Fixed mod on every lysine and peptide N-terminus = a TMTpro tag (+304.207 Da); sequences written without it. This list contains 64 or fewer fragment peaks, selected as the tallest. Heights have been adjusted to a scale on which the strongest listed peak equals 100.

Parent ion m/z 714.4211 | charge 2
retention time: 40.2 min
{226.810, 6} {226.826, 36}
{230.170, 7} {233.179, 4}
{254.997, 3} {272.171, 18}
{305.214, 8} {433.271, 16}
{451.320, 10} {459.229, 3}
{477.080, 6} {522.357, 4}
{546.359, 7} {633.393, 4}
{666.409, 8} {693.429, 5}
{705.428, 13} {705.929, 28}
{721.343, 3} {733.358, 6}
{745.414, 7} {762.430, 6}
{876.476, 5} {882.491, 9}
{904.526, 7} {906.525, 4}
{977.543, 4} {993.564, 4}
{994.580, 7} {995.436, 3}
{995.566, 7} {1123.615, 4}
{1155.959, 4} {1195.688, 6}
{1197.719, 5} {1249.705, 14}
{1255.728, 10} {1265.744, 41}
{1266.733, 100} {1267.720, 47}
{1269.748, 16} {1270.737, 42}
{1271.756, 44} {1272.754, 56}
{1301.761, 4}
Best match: QISENTK - probable
Precursor error: -0.0 ppm
Intensity explained: 16%
Backbone bonds with an ion: 6 of 6
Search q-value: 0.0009
Order not shown by the fragments: none
Matched peaks:
ion	m/z
whole tag	305.21
b1	433.27
y1	451.32
b2	546.36
b3	633.39
y3	666.41
precursor-H2O²⁺	705.43
b4-NH3	745.41
b4	762.43
b5	876.48
y5	882.49
y6-H2O	977.54
y6	995.57

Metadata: Protease: trypsin. Run on Orbitrap Fusion Lumos.